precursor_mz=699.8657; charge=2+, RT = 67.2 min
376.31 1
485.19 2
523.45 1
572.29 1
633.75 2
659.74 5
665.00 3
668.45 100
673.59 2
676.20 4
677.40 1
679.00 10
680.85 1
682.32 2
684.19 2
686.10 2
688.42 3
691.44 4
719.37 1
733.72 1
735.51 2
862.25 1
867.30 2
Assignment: (+229.16)-NVESFASM(+15.99)LR
Certainty: 0.60
Neutral mass: 1397.717 Da
Annotation: no assignments

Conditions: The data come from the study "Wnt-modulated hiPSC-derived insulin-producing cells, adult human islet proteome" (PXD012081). The sample was obtained from Homo sapiens. Sample conditions: run type: fraction series; material: hiPSC-derived pancreatic endocrine cells and adult pancreatic islets (mixed in TMT pool); extract: basic pH reversed-phase peptide fraction. Cleavage enzyme: trypsin. Fragment spectra were generated by CID and measured on Orbitrap Fusion. Fragment tolerance: 0.5 m/z.